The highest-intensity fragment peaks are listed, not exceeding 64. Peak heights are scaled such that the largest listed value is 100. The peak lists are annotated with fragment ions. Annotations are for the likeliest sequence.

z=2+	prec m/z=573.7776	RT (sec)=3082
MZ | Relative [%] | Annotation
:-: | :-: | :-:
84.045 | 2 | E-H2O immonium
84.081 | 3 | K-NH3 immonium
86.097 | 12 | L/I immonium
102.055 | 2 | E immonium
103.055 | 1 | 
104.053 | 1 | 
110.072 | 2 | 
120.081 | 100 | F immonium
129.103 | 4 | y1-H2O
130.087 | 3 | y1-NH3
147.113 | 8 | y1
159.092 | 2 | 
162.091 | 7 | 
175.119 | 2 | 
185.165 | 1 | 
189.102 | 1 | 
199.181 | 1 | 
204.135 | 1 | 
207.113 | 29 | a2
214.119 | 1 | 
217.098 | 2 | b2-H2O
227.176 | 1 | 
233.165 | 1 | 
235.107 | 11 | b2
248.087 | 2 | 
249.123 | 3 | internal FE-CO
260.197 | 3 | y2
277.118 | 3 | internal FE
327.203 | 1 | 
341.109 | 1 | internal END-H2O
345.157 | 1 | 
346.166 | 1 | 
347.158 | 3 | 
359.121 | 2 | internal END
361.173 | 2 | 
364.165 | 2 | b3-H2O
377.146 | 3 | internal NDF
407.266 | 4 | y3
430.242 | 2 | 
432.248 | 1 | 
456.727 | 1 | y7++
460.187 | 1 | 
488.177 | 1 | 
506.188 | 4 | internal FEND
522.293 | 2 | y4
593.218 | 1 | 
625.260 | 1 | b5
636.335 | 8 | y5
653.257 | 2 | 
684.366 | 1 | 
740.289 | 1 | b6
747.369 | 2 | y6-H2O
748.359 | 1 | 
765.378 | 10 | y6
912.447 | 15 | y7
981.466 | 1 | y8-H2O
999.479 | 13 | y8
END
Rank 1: FSFENDFIK (high)
PTMs: none
Calculated mass: 1145.5393 Da
Bond coverage: 8 of 8
Protein match: NTP transferase domain-containing protein (GPY51_07140, A0A6L9JPJ0)
Position in protein: 185-193
Taxon: Photorhabdus laumondii
Residues the ladder does not order: none

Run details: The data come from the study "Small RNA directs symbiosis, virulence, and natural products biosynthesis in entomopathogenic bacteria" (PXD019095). The sample was taken from Photorhabdus laumondii. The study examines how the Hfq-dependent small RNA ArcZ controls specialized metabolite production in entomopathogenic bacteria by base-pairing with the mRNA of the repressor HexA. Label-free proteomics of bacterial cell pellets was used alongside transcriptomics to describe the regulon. Digestion enzyme: trypsin. Analysis was carried out on Q Exactive.